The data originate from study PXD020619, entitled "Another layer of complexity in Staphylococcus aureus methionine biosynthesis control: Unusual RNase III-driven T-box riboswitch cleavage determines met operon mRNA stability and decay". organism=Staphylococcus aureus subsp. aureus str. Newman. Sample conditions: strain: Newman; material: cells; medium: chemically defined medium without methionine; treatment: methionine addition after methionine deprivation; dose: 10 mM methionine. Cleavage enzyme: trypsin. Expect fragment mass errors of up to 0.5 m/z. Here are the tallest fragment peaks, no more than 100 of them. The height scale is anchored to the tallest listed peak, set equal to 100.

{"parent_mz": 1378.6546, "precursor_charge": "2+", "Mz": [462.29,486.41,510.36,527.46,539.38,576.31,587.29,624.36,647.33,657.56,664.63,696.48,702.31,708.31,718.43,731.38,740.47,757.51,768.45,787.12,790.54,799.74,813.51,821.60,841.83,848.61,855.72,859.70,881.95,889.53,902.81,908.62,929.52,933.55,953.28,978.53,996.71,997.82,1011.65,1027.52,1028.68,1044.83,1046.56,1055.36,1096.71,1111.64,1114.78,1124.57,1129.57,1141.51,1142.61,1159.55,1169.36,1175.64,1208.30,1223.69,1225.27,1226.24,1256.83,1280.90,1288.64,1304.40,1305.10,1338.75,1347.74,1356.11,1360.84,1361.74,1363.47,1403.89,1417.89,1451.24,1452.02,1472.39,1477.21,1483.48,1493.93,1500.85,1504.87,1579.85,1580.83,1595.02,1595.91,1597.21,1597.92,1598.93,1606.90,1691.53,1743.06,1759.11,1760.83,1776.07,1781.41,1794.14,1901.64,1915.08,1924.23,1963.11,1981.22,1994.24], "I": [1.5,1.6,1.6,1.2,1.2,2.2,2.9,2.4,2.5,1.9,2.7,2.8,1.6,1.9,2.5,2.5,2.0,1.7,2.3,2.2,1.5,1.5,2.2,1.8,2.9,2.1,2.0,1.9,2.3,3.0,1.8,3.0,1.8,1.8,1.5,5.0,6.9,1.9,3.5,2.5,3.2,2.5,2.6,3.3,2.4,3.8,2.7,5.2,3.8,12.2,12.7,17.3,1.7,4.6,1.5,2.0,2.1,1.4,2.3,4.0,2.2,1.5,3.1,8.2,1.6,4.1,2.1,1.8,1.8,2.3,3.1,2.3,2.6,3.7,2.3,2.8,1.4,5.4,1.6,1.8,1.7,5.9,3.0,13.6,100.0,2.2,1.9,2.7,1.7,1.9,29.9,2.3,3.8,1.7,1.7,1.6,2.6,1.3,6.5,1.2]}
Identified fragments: 1028.68 [y8]; 1175.64 [y9 +F]; 1288.64 [y10 +L]; 1403.89 [y11 +D]; 1500.85 [y12 +P]; 1597.92 [y13 +P]; 1760.83 [y14 +Y]; 1981.22 [y16 +GY]; 996.71 [b10]; 1159.55 [b11 +Y]; 1256.83 [b12 +P]; 1011.65 [y8-NH3]; 587.29 [b6-NH3]; 978.53 [b10-H2O]; 1141.51 [b11-H2O]; 1142.61 [b11-NH3]; 576.31 [a6]; 997.82 [b10 isotope]; 1598.93 [y13 isotope]
Best candidate: ALFNASATGYYPPDLFMSYTEVYK[+8.0142] [90%]
Formula: C124[13C]6H182N24[15N]2O38S
Calculated monoisotopic mass: 2755.2971 Da
Mass error: -0.9 ppm
Explained intensity: 52%
Bonds covered: 8 of 23
Protein: Uncharacterized protein (NWMN_0737, A0A0H3K7M5)
Location: 108-131
Neutral mass: 2755.295 Da
Residues whose order the peaks leave open: A1-T8, G9-Y10, M17-K24